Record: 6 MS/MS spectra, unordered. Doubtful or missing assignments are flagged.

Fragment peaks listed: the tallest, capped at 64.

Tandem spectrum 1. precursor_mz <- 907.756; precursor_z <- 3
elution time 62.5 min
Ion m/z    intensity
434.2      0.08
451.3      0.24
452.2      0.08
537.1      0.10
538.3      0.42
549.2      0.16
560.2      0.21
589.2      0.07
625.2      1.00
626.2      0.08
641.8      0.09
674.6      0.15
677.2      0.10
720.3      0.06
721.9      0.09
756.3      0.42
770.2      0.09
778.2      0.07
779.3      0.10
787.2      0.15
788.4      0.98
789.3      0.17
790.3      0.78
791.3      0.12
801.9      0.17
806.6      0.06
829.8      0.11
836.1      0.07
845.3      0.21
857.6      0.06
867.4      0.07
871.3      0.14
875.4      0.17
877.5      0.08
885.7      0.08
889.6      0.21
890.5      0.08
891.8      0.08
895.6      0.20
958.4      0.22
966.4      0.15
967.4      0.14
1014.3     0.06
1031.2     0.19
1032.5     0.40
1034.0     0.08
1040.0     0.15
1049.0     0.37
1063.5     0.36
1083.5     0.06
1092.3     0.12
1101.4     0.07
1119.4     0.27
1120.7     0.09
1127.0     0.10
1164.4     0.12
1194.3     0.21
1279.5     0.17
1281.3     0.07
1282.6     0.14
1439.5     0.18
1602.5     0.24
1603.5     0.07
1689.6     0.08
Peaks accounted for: y3 = 625.2, y4 = 788.4, b4 = 790.3, y2 = 538.3, y6 = 1032.5, b14^2+ = 1049.0, b6 = 1063.5, y7 = 1119.4, b10 = 1602.5, y1 = 451.3, b13-H2O^2+ = 958.4, b11^2+ = 845.3, y7^2+ = 560.2, b9 = 1439.5, b8 = 1279.5, a5 = 875.4, y4 M+1 = 789.3, b10^2+ = 801.9, b2 = 549.2, y13^2+ = 966.4, b14-H2O^2+ = 1040.0, y8 = 1282.6, b7 = 1164.4, b15^2+ = 1092.3, b4 M+1 = 791.3, y11^2+ = 829.8, b16-H2O^2+ = 1127.0, b3 = 677.2, y10^2+ = 779.3, y8^2+ = 641.8, y9^2+ = 721.9, y3 M+1 = 626.2, y1 M+1 = 452.2, b11 = 1689.6, b10 M+1 = 1603.5, y7-H2O = 1101.4, b11-H2O^2+ = 836.1, b15-H2O^2+ = 1083.5, b9^2+ = 720.3
Peptide: (+304.21)-EDQLLC(+57.02)TDC(+57.02)YSN(+0.98)EYSSK(+304.21)
Posterior probability: 98%
Runners-up: none
Modified residues: a TMTpro tag on the N-terminus, carbamidomethylation on C6, carbamidomethylation on C9, deamidation on N12 and a TMTpro tag on K17
Chemical formula: C102[13C]14H179N23[15N]4O43S2
Matched intensity: 74%
Backbone bonds with an ion: 13 of 16
Protein match: Four and a half LIM domains protein 2 (FHL2, Q14192)
Measured neutral mass: 2720.246 Da

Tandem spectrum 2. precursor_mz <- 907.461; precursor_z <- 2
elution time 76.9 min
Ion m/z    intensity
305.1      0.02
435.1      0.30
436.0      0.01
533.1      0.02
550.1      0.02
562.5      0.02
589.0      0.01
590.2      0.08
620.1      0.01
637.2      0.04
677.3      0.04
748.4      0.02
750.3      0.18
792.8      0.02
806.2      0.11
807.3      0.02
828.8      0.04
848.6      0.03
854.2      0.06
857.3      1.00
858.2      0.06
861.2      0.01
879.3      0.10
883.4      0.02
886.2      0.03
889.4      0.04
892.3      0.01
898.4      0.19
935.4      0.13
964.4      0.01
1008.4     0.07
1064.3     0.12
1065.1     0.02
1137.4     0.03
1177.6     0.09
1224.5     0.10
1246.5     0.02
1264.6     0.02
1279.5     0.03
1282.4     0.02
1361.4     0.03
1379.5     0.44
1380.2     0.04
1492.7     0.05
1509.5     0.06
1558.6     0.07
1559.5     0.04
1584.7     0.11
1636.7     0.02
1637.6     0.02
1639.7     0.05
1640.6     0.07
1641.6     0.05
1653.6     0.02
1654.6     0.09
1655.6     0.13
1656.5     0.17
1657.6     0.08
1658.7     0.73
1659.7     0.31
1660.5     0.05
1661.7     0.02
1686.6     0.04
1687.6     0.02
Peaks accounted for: b9 = 1379.5, y3 = 435.1, p-H2O^2+ = 898.4, y6 = 750.3, b5 = 935.4, b6 = 1064.3, b4 = 806.2, y10 = 1224.5, y7 = 879.3, b7 = 1177.6, b2 = 590.2, y8 = 1008.4, b10 = 1492.7, b11 = 1639.7, y5 = 637.2, b3 = 677.3, b9-H2O = 1361.4, y9 = 1137.4, b4 M+1 = 807.3, y4-NH3 = 533.1, y4 = 550.1, y2-NH3 = 305.1, b8 = 1264.6, b8-H2O = 1246.5, y3 M+1 = 436.0
Peptide: (+304.21)-GK(+100.02)SEEELSDLFR
Posterior probability: 90%
Runners-up: none
Modified residues: a TMTpro tag on the N-terminus and succinylation on K2
Chemical formula: C72[13C]7H125N17[15N]2O29
Matched intensity: 39%
Backbone bonds with an ion: 10 of 11
Protein match: Troponin C, slow skeletal and cardiac muscles (TNNC1, P63316)
Measured neutral mass: 1812.907 Da

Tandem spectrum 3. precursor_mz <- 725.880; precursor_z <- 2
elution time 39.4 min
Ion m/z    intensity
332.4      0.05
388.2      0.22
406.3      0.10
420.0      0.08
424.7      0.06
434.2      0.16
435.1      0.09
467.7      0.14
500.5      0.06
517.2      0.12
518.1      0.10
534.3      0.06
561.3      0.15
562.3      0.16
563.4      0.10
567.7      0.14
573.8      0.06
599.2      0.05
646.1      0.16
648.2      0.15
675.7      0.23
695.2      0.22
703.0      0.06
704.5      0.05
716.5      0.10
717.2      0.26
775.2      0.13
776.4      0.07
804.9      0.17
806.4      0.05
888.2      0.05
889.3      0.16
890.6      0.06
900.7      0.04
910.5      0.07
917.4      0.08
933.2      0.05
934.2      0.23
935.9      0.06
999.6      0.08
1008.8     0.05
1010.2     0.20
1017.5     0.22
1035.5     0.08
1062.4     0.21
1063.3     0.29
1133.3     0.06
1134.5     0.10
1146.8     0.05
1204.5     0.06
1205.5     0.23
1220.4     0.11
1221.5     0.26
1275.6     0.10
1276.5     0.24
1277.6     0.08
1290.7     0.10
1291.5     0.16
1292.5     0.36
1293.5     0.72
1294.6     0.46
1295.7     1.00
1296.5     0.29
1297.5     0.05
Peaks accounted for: y4 = 388.2, b6 = 1062.4, b2 = 562.3, b1 = 434.2, y6 = 646.1, y7 = 775.2, y5 = 517.2, p-H2O^2+ = 716.5, b9 = 1275.6, a1 = 406.3, a4 = 776.4, b8 = 1204.5, a2 = 534.3
Peptide: (+304.21)-EQLEEEAAAR with an M+1 precursor
Posterior probability: 99%
Runners-up: none
Modified residues: a TMTpro tag on the N-terminus
Chemical formula: C54[13C]7H101N15[15N]2O23
Matched intensity: 17%
Backbone bonds with an ion: 8 of 9
Protein match: Myosin-14 (MYH14, Q7Z406)
Measured neutral mass: 1449.745 Da (M+1 peak)

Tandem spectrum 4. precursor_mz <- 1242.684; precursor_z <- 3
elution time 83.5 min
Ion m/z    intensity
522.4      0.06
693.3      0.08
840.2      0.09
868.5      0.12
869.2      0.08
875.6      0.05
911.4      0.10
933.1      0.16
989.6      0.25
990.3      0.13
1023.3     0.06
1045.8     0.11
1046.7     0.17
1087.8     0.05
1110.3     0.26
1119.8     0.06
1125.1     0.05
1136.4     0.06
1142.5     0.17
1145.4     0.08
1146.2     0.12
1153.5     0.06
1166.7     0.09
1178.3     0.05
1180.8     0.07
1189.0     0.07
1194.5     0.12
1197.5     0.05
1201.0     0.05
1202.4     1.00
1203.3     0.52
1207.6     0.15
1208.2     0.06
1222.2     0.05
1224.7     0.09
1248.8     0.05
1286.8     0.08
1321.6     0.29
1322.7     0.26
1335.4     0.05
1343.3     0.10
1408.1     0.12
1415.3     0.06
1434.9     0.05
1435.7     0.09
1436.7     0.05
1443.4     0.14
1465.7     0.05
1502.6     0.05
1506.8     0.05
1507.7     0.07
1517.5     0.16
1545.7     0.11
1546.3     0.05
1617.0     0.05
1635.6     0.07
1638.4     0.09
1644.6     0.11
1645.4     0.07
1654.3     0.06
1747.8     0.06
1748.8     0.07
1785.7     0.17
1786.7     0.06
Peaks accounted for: b17^2+ = 1202.4, y10 = 1321.6, y10 M+1 = 1322.7, b15^2+ = 1110.3, b13^2+ = 989.6, b12^2+ = 933.1, y9-NH3 = 1207.6, b22^2+ = 1443.4, b21^2+ = 1408.1, y24^2+ or b24^2+ = 1545.7, y26-H2O^2+ = 1644.6, y6 = 911.4, b20^2+ = 1343.3, y9 = 1224.7, y11 = 1435.7, y5 = 840.2, b11^2+ = 869.2, b16^2+ = 1145.4, y4 = 693.3, b19^2+ = 1286.8, b23-H2O^2+ = 1507.7, y14 M+1 = 1748.8, y2 = 522.4, y14 = 1747.8, y8 = 1153.5, y11 M+1 = 1436.7, y12 = 1506.8
Peptide: (+304.21)-DQSPGK(+304.21)GTLEDQIIQANPALEAFGNAK(+304.21) with an M+1 precursor
Posterior probability: 95%
Runners-up: none
Modified residues: a TMTpro tag on the N-terminus, a TMTpro tag on K6 and a TMTpro tag on K27
Chemical formula: C145[13C]21H269N37[15N]6O52
Matched intensity: 55%
Backbone bonds with an ion: 13 of 26
Protein match: Myosin-7 (MYH7, P12883)
Measured neutral mass: 3725.030 Da (M+1 peak)

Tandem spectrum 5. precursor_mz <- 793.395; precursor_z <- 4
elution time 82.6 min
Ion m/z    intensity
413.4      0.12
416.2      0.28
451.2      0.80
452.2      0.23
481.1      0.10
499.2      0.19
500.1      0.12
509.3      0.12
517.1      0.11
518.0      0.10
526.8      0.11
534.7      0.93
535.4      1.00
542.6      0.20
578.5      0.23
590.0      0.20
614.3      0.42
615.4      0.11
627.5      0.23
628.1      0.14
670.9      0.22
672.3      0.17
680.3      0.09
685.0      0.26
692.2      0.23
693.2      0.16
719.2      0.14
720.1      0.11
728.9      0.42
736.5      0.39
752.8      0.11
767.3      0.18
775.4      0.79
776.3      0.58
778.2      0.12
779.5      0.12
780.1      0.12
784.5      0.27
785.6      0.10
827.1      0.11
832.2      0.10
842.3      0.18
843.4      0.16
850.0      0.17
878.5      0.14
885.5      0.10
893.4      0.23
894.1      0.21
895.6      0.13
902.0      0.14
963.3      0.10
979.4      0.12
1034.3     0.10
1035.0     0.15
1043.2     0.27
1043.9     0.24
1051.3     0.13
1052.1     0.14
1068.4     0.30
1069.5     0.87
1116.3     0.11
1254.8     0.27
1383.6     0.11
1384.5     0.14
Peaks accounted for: y6^2+ = 534.7, y1 = 451.2, y2 = 614.3, y6 = 1068.4, y15^2+ = 1043.2, y1 M+1 = 452.2, y4 = 842.3, b3 = 672.3, b16^2+ or y6-NH3 = 1051.3, b2 = 509.3, y2 M+1 = 615.4, y12^2+ = 885.5
Peptide: (+304.21)-GFYPSDISVEWESNGQPENNYK(+304.21) with an M+2 precursor
Posterior probability: 70%
Runners-up: (+304.21)-GFYPSDISVEWESN(+0.98)GQPENNYK(+304.21) with an M+1 precursor (10%)
The 1 Da shift has two readings: isotope or deamidation.
Measured neutral mass: 3169.551 Da (M+2 peak)

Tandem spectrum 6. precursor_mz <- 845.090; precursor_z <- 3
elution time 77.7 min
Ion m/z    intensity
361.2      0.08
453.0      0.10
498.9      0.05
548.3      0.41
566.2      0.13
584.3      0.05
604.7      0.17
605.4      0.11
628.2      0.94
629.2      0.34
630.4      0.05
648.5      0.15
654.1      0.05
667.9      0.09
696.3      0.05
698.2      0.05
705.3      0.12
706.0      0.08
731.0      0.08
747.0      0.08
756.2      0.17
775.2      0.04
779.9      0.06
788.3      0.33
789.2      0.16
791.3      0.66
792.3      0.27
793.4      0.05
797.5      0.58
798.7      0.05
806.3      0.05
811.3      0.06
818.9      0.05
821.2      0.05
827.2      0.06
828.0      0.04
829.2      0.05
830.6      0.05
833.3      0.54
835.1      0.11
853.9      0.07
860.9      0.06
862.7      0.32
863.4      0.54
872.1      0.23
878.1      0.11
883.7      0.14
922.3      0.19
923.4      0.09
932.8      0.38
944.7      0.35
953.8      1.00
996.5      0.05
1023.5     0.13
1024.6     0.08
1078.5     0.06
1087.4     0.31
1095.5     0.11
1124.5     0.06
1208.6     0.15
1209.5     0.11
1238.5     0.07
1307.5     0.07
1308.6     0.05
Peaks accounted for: b15^2+ = 953.8, y6 = 628.2, y7 = 791.3, b13-H2O^2+ = 797.5, b5-H2O or b14-H2O^2+ = 863.4, b7^2+ = 548.3, y6 M+1 = 629.2, b18^2+ = 1087.4, y7 M+1 = 792.3, b14^2+ = 872.1, y8 = 922.3, b12^2+ = 756.2, b8^2+ = 604.7, b9^2+ = 648.5, b8 = 1208.6, y17^2+ = 883.7, y9 = 1023.5, b11^2+ = 705.3, b8 M+1 = 1209.5, b7 = 1095.5, y8 M+1 = 923.4, b10-H2O^2+ = 667.9, b12-H2O^2+ = 747.0, y3 = 361.2, y9 M+1 = 1024.6, y13-H2O = 1307.5, y12 = 1238.5, y10 = 1124.5, b6 = 996.5, b13^2+ = 806.3, b3 = 696.3
Peptide: (+304.21)-DLYANN(+0.98)VLSGGTTMYPGIADR
Posterior probability: 50%
Runners-up: (+304.21)-DLYAN(+0.98)NVLSGGTTMYPGIADR (45%)
Positional isomers that this scan does not fully resolve.
Measured neutral mass: 2532.248 Da

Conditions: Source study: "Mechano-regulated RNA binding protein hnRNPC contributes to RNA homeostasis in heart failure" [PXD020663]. Sampled organism(s): Homo sapiens. The study asks how extracellular matrix remodelling in heart failure changes the RNA-binding protein hnRNPC, its localisation to the sarcomeric Z-disk, and alternative splicing. The proteomics part uses hnRNPC immunoprecipitation and TMT-labelled quantitative proteomics. Proteolysis: trypsin. Instrument and fragmentation method: Orbitrap Fusion Lumos, CID. Fragment masses are of low resolution, good to about 0.5 m/z.